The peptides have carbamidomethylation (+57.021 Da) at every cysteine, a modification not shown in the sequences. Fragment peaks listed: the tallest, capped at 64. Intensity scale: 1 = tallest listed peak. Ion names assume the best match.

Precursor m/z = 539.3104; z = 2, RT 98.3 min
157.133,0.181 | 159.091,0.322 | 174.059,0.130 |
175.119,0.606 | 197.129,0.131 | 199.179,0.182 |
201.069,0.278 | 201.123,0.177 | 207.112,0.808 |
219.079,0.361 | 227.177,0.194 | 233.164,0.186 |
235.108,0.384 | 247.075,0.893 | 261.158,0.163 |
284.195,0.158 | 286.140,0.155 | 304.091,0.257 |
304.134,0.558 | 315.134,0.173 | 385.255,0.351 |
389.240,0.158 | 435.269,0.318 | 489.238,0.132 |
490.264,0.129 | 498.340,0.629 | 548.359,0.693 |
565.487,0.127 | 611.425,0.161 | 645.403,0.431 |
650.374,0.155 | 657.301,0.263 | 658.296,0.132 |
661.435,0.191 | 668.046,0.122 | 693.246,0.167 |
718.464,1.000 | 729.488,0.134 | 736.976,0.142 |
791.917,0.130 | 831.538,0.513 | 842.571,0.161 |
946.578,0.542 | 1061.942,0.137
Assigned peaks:
ion	m/z
y1 +R	175.119
y3 +FL	435.269
y4 +L	548.359
y5 +L	661.435
y6 +G	718.464
y7 +L	831.538
y8 +D	946.578
b2 +MD	247.075
a2	219.079
int LGL	284.195
int DLG	286.140
Best hit: MDLGLLFLR 0.99
Modified residues: none
Elemental formula: C50H84N12O12S
Monoisotopic mass: 1076.6052 Da
Precursor error: +0.9 ppm
Cleavages seen: 7 of 8
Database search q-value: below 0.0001
Protein's organism: Bos taurus
Precursor neutral mass: 1076.606 Da

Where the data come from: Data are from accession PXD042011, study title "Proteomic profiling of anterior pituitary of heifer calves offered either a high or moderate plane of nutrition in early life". The biological material was derived from Bos taurus. Recorded for this sample: material: anterior pituitary; time: 21 weeks of age. Proteins were cut into peptides with trypsin. Instrument: Q Exactive HF, HCD.